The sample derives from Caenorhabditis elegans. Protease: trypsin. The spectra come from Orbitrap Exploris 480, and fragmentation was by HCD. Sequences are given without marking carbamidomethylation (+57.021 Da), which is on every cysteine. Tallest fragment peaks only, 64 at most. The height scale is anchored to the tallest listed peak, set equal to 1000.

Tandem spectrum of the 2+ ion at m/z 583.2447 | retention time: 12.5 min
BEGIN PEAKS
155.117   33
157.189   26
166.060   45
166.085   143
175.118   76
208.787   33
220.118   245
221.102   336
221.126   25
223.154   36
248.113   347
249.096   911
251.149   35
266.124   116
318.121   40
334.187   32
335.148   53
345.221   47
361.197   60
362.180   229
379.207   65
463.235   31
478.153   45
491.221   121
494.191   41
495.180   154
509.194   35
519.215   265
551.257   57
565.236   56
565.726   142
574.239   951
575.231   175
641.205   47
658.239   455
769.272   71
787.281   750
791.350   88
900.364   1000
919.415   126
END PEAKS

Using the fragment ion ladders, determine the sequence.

Precursor m/z = 583.2447, charge = 2+, neutral mass = 1164.475 Da.

y series | from C-terminus | start H2O + H+ (19.018):
y1 175.118: +156.100 = R
y2 335.148: +160.030 = C(+57.02)
y3 495.180: +160.032 = C(+57.02)
y4 658.239: +163.059 = Y
y5 787.281: +129.042 = E
y6 900.364: +113.083 = L/I
Taking the last y ion from MH+ leaves 265.12 = a gap (could be H + Q, in either order)

b ladder (N-terminus first), start = proton (1.007):
b2 266.124: +265.117 = a gap (could be H + Q, in either order)
b3 379.207: +113.083 = L/I

What the steps support is <gap 265.117>LEYCCR; they leave the rest open. Any L could be I.

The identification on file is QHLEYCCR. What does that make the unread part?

- QH: calculated 265.117, observed 265.117
Calculated mass 1164.480 Da; observed 1164.475 Da.

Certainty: almost certain, 99%
Annotation: 175.118 y1; 223.154 internal HL-28; 248.113 b2-18; 249.096 b2-17; 251.149 internal HL; 266.124 b2; 318.121 y2-17; 335.148 y2; 361.197 b3-18; 362.180 b3-17; 379.207 b3; 478.153 y3-17; 491.221 b4-17; 495.180 y3; 519.215 y7^2+; 574.239 prec-18^2+; 658.239 y4; 769.272 y5-18; 787.281 y5; 900.364 y6